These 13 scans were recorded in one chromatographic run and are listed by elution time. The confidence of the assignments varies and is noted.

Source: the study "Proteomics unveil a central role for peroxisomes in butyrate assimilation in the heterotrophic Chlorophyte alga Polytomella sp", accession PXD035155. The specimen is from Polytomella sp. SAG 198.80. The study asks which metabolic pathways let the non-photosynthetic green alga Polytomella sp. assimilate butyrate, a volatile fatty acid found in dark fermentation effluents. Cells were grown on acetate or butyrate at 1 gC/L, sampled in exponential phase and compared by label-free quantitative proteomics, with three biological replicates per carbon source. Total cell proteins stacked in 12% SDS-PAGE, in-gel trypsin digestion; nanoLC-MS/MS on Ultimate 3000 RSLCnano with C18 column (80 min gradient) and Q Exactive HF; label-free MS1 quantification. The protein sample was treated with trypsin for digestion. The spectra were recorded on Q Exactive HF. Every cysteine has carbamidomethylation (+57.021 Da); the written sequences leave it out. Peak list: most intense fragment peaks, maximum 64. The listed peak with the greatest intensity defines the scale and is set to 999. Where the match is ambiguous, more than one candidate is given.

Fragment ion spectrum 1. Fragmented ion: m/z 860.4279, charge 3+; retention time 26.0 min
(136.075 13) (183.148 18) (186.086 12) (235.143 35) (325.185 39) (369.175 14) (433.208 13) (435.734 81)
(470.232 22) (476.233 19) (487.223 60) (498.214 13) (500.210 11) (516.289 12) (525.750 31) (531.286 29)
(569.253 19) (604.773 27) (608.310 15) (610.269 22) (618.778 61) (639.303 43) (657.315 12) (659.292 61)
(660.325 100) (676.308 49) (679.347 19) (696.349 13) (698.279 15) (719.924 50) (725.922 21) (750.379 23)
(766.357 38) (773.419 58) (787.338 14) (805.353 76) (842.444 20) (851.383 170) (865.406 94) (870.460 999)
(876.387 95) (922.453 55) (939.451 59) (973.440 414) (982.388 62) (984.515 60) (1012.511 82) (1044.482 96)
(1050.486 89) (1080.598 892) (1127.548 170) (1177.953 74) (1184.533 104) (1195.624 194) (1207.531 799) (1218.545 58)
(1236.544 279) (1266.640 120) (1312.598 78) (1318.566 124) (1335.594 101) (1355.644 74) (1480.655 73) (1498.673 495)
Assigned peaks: y4+ at 531.286, y5+ at 660.325, y6+ at 773.419, y9+ at 1080.598, y10+ at 1195.624, y11+ at 1266.640, b4+ at 516.289, b8+ at 870.460, b8++ at 435.734, b10+ at 1012.511, b11+ at 1127.548, b13+ at 1312.598, b15+ at 1498.673, b15-H2O+ at 1480.655, a2+ at 235.143, a8+ at 842.444, a10+ at 984.515, internal-GQ at 186.086, internal-PRPGAE at 608.310, internal-PLEEQV at 696.349, imm(Y) at 136.075
Sequences that fit:
#1 YVPRPGAEAADGQADPIPLEEQVR with an M+1 precursor, 0.85

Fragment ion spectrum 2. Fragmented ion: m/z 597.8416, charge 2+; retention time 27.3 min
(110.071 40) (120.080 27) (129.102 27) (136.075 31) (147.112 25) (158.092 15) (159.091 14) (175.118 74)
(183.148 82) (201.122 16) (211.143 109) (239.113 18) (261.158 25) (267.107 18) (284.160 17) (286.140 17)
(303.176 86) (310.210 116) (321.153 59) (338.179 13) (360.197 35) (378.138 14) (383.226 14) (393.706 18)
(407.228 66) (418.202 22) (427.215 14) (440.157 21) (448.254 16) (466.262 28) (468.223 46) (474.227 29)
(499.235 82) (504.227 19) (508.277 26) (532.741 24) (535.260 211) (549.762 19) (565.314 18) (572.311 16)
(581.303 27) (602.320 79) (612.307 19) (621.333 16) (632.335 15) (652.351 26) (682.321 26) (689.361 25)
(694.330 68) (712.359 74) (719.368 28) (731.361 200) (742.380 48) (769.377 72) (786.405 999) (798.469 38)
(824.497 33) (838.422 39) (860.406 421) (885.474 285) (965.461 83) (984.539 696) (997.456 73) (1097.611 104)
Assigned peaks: y1+ at 175.118, y2+ at 303.176, y3+ at 360.197, y5+ at 602.320, y7+ at 786.405, y7++ at 393.706, y8+ at 885.474, y9+ at 984.539, b2+ at 211.143, b3+ at 310.210, y1-NH3+ at 158.092, y7-NH3+ at 769.377, a2+ at 183.148, internal-SL at 201.122, internal-VPS at 284.160, internal-VVPS at 383.226, internal-PSLE at 427.215
Sequences that fit:
#1 PIVVPSLEGQR, 0.99

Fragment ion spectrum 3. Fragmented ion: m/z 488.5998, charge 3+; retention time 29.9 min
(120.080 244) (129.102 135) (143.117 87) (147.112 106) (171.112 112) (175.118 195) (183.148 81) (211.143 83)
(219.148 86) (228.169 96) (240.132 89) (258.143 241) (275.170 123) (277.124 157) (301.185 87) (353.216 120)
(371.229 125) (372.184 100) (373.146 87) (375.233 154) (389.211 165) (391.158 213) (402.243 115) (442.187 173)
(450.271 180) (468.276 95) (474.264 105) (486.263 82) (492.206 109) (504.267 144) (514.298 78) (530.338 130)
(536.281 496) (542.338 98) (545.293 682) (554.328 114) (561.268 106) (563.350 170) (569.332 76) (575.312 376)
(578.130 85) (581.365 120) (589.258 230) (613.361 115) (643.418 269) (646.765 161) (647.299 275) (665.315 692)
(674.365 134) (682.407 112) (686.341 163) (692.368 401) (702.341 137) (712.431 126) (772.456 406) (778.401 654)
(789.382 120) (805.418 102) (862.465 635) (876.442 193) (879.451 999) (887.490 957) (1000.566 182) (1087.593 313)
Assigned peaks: y1+ at 175.118, y3+ at 402.243, y4+ at 530.338, y5+ at 643.418, y6+ at 772.456, y7+ at 887.490, y8+ at 1000.566, y9+ at 1087.593, a2+ at 219.148, imm(F) at 120.080
Sequences that fit:
#1 VFESIDEIKNLR with an M+1 precursor, 0.99

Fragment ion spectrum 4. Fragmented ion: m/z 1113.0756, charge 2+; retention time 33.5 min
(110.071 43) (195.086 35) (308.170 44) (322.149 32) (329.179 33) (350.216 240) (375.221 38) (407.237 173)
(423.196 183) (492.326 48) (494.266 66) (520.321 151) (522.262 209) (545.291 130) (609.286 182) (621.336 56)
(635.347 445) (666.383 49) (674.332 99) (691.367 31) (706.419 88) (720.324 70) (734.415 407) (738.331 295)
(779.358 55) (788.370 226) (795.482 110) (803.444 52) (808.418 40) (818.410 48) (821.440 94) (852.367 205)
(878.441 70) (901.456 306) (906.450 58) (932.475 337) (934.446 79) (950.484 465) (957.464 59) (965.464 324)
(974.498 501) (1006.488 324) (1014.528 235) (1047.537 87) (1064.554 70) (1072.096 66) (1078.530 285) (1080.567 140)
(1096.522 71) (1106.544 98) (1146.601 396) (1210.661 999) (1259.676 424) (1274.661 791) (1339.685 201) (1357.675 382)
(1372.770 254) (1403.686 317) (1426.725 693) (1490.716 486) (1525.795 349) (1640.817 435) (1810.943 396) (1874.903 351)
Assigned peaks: y3+ at 375.221, y4+ at 522.262, y5+ at 609.286, y6+ at 738.331, y7+ at 852.367, y8+ at 965.464, y9+ at 1078.530, y11+ at 1274.661, y12+ at 1403.686, y13+ at 1490.716, y17+ at 1874.903, y18++ at 1006.488, b3+ at 350.216, b4+ at 407.237, b5+ at 520.321, b6+ at 635.347, b7+ at 734.415, b8+ at 821.440, b9+ at 950.484, b10+ at 1047.537, b11+ at 1146.601, b12+ at 1259.676, b13+ at 1372.770, b15++ at 808.418, y5-CH4SO+ at 545.291, y6-CH4SO+ at 674.332, y6-H2O+ at 720.324, y7-CH4SO+ at 788.370, y8-CH4SO+ at 901.456, y11-CH4SO+ at 1210.661, y13-CH4SO+ at 1426.725, y14-CH4SO+ at 1525.795, y15-CH4SO+ at 1640.817, y18-CH4SO++ at 974.498, b8-H2O+ at 803.444, b9-H2O+ at 932.475, b12-H2O++ at 621.336, a5+ at 492.326, a7+ at 706.419, precursor-CH4SO++ at 1080.567, internal-HG at 195.086, internal-HGL at 308.170, internal-HGLD at 423.196, imm(H) at 110.071
Sequences that fit:
#1 IVHGLDVSEPVLLNESM(ox)VEK with an M+1 precursor, 0.99

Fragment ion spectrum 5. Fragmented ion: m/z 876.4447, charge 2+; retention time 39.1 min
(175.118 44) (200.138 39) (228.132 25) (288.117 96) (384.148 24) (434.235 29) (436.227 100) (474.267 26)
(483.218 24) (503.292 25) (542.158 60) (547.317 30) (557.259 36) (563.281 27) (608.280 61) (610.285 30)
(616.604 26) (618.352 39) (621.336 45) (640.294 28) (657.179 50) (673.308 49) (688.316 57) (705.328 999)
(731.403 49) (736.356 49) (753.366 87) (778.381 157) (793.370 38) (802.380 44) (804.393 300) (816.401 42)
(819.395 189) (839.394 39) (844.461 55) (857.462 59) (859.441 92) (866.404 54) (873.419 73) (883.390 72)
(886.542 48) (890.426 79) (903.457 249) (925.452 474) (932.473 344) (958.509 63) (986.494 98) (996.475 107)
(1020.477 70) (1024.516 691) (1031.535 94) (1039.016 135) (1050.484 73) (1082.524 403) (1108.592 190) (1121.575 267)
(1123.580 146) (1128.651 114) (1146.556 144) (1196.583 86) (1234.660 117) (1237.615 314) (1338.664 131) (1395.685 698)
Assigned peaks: y1+ at 175.118, y4+ at 434.235, y5+ at 547.317, y6+ at 618.352, y7+ at 778.381, y8+ at 925.452, y9+ at 1024.516, y10+ at 1123.580, y11+ at 1237.615, y12+ at 1338.664, y13+ at 1395.685, b2+ at 228.132, y14-H2O++ at 753.366, b6-H2O+ at 610.285, a2+ at 200.138
Sequences that fit:
#1 NLQGTNVVFCALGTTR with an M+1 precursor, 0.98

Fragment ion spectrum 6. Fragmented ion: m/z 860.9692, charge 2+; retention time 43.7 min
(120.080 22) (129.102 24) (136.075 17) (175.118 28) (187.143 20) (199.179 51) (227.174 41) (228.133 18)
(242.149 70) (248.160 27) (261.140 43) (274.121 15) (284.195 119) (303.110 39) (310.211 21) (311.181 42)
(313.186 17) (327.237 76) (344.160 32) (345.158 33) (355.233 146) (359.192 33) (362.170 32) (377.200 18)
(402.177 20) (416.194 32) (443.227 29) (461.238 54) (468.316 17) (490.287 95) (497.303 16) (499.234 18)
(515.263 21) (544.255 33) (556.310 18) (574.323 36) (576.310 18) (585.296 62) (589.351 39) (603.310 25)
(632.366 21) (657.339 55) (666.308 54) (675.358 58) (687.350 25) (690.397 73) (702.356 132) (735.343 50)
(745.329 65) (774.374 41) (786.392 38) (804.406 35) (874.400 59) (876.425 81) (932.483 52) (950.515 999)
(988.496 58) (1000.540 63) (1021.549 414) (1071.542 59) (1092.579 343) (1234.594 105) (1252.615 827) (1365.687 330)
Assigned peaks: y2+ at 248.160, y3+ at 377.200, y4+ at 490.287, y5+ at 589.351, y6+ at 690.397, y8+ at 950.515, y9+ at 1021.549, y10+ at 1092.579, y11+ at 1252.615, y12+ at 1365.687, b2+ at 227.174, b3+ at 284.195, b4+ at 355.233, b5+ at 468.316, y1-H2O+ at 129.102, y3-H2O+ at 359.192, y11-H2O+ at 1234.594, a2+ at 199.179, a4+ at 327.237, internal-LGA at 242.149, internal-IC at 274.121, internal-CAA at 303.110, internal-PYT-H2O at 344.160, internal-AIC at 345.158, internal-PYT at 362.170, internal-GAIC at 402.177, internal-AICA at 416.194, internal-PYTV at 461.238, internal-PYTVL at 574.323, imm(Y) at 136.075
Sequences that fit:
#1 LLGAICAAPYTVLETK with an M+1 precursor, 0.99

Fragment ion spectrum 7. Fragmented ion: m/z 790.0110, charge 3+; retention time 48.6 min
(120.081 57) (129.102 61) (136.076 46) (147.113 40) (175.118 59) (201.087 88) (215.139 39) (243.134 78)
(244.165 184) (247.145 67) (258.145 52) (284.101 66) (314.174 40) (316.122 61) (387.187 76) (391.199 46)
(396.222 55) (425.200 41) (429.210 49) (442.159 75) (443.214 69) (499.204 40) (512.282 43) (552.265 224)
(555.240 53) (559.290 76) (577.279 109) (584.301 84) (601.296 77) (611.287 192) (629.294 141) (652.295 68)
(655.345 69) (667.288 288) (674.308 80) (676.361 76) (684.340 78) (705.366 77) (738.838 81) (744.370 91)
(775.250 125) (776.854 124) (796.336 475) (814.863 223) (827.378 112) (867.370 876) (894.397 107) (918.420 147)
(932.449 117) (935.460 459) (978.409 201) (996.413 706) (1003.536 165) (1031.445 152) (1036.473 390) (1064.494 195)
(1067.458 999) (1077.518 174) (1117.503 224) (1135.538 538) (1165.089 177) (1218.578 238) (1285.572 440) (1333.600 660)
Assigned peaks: y1+ at 147.113, y4+ at 552.265, y5+ at 667.288, y6+ at 796.336, y7+ at 867.370, y8+ at 996.413, y9+ at 1067.458, b2+ at 201.087, b3+ at 314.174, b4+ at 443.214, b5+ at 629.294, y1-H2O+ at 129.102, y2-H2O+ at 258.145, y3-H2O+ at 387.187, y8-H2O+ at 978.409, b4-H2O+ at 425.200, b5-H2O+ at 611.287, a5+ at 601.296, internal-LE-CO at 215.139, internal-LE at 243.134, internal-LEW at 429.210, imm(F) at 120.081
Sequences that fit:
#1 EALEWLEENGEAEAEDFEEK with an M+1 precursor, 0.75
#2 EALEWLEEN(deam)GEAEAEDFEEK, 0.25

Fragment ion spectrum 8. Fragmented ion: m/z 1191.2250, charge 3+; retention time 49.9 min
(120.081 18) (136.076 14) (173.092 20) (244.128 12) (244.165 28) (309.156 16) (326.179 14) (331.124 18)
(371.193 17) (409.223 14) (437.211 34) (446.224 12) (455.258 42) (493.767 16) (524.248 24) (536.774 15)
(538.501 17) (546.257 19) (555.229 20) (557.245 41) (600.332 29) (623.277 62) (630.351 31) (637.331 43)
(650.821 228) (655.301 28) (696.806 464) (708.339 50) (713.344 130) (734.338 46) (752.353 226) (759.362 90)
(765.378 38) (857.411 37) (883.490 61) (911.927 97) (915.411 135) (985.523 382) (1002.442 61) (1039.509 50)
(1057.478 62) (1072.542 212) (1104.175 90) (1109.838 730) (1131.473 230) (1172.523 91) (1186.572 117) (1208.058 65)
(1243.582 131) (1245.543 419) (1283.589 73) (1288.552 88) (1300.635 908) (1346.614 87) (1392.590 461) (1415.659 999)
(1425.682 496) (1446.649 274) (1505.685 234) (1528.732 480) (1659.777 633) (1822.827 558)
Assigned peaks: y2+ at 244.165, y4+ at 455.258, y8+ at 985.523, y9+ at 1072.542, y9++ at 536.774, y12+ at 1300.635, y12++ at 650.821, y13+ at 1415.659, y13++ at 708.339, y14+ at 1528.732, y15+ at 1659.777, y16+ at 1822.827, y16++ at 911.927, y23++ at 1346.614, y25++ at 1446.649, b2+ at 173.092, b3+ at 244.128, y12-NH3+ at 1283.589, internal-PPN at 309.156, internal-PPNQ at 437.211, internal-PPNQS at 524.248, internal-PPNQSL at 637.331, internal-PNQSLD at 655.301, imm(F) at 120.081, imm(Y) at 136.076
Sequences that fit:
#1 TAAPPNQSLDYSEN(deam)FLYMLDGGNSPNYRPNPK, 0.75
#2 TAAPPNQSLDYSENFLYMLDGGNSPNYRPNPK with an M+1 precursor, 0.15

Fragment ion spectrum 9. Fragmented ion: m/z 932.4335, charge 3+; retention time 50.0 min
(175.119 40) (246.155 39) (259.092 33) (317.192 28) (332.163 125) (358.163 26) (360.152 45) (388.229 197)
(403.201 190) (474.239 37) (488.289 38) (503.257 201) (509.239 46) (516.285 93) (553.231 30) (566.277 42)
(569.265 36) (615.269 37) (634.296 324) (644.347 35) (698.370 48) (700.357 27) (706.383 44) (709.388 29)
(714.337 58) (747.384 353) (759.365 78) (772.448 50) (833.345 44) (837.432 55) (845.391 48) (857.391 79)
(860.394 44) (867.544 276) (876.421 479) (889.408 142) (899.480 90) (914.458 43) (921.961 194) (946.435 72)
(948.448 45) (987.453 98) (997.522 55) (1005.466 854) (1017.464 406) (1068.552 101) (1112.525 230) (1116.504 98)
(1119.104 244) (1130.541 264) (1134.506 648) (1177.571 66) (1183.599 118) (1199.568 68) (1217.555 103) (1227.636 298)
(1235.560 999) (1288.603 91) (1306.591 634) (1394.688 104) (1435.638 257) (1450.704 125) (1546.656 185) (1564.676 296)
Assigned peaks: y1+ at 175.119, y2+ at 246.155, y3+ at 317.192, y4+ at 388.229, y5+ at 503.257, y6+ at 634.296, y7+ at 747.384, y8+ at 876.421, y9+ at 1005.466, y10+ at 1134.506, y11+ at 1235.560, y12+ at 1306.591, y13+ at 1435.638, y14+ at 1564.676, b3+ at 332.163, b4+ at 403.201, b5+ at 516.285, b6+ at 644.347, b7+ at 759.365, b10+ at 1017.464, b11+ at 1130.541, y9-H2O+ at 987.453, y10-H2O+ at 1116.504, y11-H2O+ at 1217.555, y14-H2O+ at 1546.656, a5+ at 488.289, internal-EE at 259.092, internal-VEE at 358.163
Sequences that fit:
#1 AIM(ox)ALQDSNGLVEEATEEELMDAAAR with an M+2 precursor, 0.99

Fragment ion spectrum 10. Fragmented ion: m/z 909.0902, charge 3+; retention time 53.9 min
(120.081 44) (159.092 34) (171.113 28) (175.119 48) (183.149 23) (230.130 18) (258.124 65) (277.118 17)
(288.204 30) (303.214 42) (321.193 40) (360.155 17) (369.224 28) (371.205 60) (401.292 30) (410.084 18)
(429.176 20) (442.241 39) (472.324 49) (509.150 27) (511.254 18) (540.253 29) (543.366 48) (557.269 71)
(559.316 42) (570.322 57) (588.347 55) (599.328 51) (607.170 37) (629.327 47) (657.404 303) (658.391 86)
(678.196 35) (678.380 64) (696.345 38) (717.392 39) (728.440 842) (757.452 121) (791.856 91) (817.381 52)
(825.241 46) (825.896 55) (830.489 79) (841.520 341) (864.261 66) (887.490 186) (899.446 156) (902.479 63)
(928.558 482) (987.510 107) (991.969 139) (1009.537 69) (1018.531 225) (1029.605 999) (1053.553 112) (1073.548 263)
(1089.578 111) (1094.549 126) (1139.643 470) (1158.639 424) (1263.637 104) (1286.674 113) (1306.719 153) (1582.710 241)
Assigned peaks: y1+ at 175.119, y2+ at 288.204, y3+ at 401.292, y4+ at 472.324, y5+ at 543.366, y6+ at 657.404, y7+ at 728.440, y8+ at 841.520, y9+ at 928.558, y10+ at 1029.605, y11+ at 1158.639, b2+ at 258.124, b3+ at 371.205, b4+ at 442.241, b5+ at 557.269, a2+ at 230.130, internal-FE at 277.118, imm(F) at 120.081, imm(W) at 159.092
Sequences that fit:
#1 WALADAGDGM(ox)DDANFETSIANAAILR with an M+1 precursor, 0.95
#2 WALADAGDGM(ox)DDAN(deam)FETSIANAAILR, 0.05

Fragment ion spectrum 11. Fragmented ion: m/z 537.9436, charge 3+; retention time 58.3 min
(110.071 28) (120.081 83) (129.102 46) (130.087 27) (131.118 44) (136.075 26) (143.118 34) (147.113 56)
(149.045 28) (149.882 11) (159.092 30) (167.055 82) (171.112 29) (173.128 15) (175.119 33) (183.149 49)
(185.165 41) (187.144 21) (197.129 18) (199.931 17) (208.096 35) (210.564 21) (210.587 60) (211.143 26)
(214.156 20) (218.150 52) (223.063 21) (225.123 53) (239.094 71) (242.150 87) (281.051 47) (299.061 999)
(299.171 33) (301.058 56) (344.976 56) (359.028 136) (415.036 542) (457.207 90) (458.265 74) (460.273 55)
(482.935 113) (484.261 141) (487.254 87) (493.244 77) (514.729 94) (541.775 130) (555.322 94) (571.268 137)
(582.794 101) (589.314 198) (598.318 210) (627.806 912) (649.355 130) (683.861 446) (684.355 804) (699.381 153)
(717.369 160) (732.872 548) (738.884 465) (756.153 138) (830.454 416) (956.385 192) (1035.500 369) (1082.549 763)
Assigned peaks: y1+ at 175.119, y8++ at 457.207, y9++ at 514.729, y10++ at 571.268, y11++ at 627.806, y12++ at 684.355, y13++ at 732.872, internal-AVA at 242.150, imm(F) at 120.081
Sequences that fit:
#1 FPILLDAVASEMQR, carrying a sodium ion in place of a proton (+21.982 Da) at an undetermined site, 0.90

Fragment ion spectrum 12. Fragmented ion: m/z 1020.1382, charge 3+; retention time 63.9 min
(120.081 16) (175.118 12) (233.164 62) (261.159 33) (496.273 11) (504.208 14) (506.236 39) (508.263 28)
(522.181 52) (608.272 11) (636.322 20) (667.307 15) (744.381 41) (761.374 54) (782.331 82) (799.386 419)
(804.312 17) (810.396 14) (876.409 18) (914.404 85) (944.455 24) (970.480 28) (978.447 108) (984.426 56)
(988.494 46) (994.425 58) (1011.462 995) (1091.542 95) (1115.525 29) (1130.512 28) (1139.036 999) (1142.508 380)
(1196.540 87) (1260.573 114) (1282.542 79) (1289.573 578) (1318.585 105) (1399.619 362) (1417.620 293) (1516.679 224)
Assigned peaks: y1+ at 175.118, y3+ at 508.263, y4+ at 636.322, y5+ at 799.386, y6+ at 914.404, y7+ at 1011.462, y7++ at 506.236, y8+ at 1142.508, y9+ at 1289.573, y10+ at 1417.620, y11+ at 1516.679, y16++ at 984.426, y19++ at 1139.036, y20++ at 1196.540, y21++ at 1260.573, y23++ at 1399.619, b2+ at 261.159, b5+ at 667.307, b6+ at 782.331, b8+ at 978.447, b9+ at 1091.542, y7-NH3+ at 994.425, y19-NH3++ at 1130.512, a2+ at 233.164, internal-PDYQ at 504.208, internal-YDQD at 522.181, imm(F) at 120.081
Sequences that fit:
#1 FIYDQDPVIASVGDVQFMPDYQWFR and a sodium ion in place of a proton (+21.982 Da), position not fixed by the fragments, 0.90

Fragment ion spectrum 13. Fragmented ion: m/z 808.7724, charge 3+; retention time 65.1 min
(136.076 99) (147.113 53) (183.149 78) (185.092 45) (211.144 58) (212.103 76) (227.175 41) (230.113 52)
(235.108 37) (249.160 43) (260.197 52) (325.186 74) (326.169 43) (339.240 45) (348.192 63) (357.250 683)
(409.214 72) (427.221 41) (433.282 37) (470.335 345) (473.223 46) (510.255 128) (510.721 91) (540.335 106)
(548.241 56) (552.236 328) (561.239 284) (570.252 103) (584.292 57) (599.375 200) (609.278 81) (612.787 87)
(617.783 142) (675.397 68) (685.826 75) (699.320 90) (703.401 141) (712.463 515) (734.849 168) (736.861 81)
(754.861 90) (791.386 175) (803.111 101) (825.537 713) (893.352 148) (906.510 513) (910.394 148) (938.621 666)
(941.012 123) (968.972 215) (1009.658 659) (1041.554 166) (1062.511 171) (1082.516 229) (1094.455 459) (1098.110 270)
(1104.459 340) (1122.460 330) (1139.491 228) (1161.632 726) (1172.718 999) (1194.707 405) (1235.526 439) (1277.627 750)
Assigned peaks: y1+ at 147.113, y2+ at 260.197, y3+ at 357.250, y4+ at 470.335, y5+ at 599.375, y6+ at 712.463, y7+ at 825.537, y8+ at 938.621, y9+ at 1009.658, y10+ at 1172.718, y19++ at 1041.554, y20++ at 1098.110, b2+ at 230.113, b9+ at 910.394, b11+ at 1139.491, y3-H2O+ at 339.240, b2-H2O+ at 212.103, b3-H2O+ at 325.186, b3-NH3+ at 326.169, b4-NH3+ at 427.221, b9-NH3+ at 893.352, b11-NH3+ at 1122.460, precursor-NH3+++ at 803.111, internal-LP-CO at 183.149, internal-LP at 211.144, internal-LL at 227.175, internal-YA at 235.108, internal-IYA at 348.192, imm(Y) at 136.076
Sequences that fit:
#1 QTLTTGDGNQTIYALLLELPLK and a sodium ion in place of a proton (+21.982 Da), position not fixed by the fragments, 0.90